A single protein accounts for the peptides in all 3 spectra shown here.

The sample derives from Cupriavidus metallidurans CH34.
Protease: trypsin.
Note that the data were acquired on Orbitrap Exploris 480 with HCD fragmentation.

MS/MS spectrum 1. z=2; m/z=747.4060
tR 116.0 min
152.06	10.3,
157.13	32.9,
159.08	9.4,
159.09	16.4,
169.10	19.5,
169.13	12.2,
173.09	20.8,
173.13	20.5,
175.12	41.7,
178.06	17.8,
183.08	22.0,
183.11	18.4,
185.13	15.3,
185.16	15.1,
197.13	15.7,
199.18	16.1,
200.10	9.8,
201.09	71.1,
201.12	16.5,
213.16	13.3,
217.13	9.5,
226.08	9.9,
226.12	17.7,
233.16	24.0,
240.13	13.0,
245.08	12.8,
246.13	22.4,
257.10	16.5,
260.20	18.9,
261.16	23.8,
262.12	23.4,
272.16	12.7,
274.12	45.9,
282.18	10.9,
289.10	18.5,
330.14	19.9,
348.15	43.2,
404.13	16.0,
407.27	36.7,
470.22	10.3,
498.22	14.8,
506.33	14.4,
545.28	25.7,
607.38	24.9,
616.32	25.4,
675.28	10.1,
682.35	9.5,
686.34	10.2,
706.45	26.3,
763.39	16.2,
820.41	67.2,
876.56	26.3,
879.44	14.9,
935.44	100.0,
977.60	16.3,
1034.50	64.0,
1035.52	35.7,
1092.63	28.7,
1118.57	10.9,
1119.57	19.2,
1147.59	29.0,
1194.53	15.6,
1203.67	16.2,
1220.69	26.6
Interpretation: LC[Carbamidomethyl]QDTGIVTVFLK
Confidence in the match: 99%
Runners-up: -
Ion assignments: {"a2": 246.13, "y2": 260.20, "internal TGI": 272.16, "b2": 274.12, "internal C[Carbamidomethyl]QD": 404.13, "y3": 407.27, "y4": 506.33, "y5": 607.38, "b6": 675.28, "y12-NH3²⁺": 682.35, "y6": 706.45, "y8": 876.56, "y9": 977.60, "y10": 1092.63, "y11-NH3": 1203.67, "y11": 1220.69}

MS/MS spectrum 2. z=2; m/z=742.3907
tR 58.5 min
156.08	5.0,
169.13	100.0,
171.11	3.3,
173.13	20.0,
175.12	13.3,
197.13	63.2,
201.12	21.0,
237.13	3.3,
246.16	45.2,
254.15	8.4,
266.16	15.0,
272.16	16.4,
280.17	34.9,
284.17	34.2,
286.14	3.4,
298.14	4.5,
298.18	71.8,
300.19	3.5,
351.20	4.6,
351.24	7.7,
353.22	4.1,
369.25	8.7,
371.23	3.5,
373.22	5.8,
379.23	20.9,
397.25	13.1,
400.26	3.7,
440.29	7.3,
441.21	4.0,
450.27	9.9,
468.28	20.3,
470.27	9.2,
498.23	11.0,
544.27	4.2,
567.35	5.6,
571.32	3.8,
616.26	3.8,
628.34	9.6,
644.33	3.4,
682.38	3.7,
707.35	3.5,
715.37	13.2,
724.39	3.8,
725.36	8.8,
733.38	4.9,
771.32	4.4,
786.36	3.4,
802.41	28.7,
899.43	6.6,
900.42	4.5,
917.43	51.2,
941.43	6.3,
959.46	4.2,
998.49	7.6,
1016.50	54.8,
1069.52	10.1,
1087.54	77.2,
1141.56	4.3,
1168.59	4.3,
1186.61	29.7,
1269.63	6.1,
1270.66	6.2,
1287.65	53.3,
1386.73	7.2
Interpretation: PVTVAVDSSGTSVHK
Confidence in the match: 99%
Runners-up: -
Ion assignments: {"a2": 169.13, "internal VA": 171.11, "internal VT-CO": 173.13, "b2": 197.13, "internal VT": 201.12, "internal TVA-H2O": 254.15, "y2-H2O": 266.16, "internal TVA": 272.16, "b3-H2O": 280.17, "y2": 284.17, "internal AVD": 286.14, "b3": 298.18, "internal VTV": 300.19, "a4": 369.25, "internal VTVA": 371.23, "b4-H2O": 379.23, "b4": 397.25, "a5": 440.29, "b5-H2O": 450.27, "b5": 468.28, "y4": 470.27, "y11²⁺": 544.27, "b6": 567.35, "y5": 571.32, "y6": 628.34, "y13²⁺": 644.33, "b7": 682.38, "y7": 715.37, "prec-H2O²⁺": 733.38, "y8": 802.41, "y9-H2O": 899.43, "y9": 917.43, "y10-H2O": 998.49, "y10": 1016.50, "y11-H2O": 1069.52, "y11": 1087.54, "y12-H2O": 1168.59, "y12": 1186.61, "y13-H2O": 1269.63, "y13": 1287.65, "y14": 1386.73}

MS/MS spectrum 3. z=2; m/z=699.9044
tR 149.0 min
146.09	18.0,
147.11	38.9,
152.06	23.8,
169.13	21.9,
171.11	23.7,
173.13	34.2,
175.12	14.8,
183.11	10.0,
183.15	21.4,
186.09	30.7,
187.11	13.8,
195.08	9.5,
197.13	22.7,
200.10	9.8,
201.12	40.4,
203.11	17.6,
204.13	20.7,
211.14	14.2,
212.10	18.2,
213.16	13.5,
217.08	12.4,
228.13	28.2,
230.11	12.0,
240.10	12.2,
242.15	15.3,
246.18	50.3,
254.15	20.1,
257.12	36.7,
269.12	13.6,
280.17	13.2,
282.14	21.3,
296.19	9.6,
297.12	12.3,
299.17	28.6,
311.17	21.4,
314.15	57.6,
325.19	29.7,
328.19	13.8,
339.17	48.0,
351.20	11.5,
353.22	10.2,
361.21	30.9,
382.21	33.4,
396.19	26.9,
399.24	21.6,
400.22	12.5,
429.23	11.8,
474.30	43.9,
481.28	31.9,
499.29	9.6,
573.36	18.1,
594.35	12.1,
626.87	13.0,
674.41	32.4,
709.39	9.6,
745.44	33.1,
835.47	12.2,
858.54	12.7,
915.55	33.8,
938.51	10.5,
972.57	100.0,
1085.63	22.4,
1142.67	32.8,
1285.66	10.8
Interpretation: GAQGLGGLATVLDVK
Confidence in the match: 99%
Runners-up: -
Ion assignments: {"y1": 147.11, "internal GLG": 228.13, "b3-NH3": 240.10, "internal GLA": 242.15, "y2": 246.18, "b3": 257.12, "b4-NH3": 297.12, "internal QGL": 299.17, "b4": 314.15, "y3": 361.21, "internal TVLD": 429.23, "y4": 474.30, "y5": 573.36, "y13-H2O²⁺": 626.87, "y6": 674.41, "y7": 745.44, "y9": 915.55, "y10": 972.57, "y12": 1142.67}

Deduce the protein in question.
Fumarate hydratase class I (fumA, Q1LL24).

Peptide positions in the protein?
LCQDTGIVTVFLK (79-91), GAQGLGGLATVLDVK (258-272), PVTVAVDSSGTSVHK (489-503).

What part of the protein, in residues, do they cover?
43 of 521 amino acid residues (8%).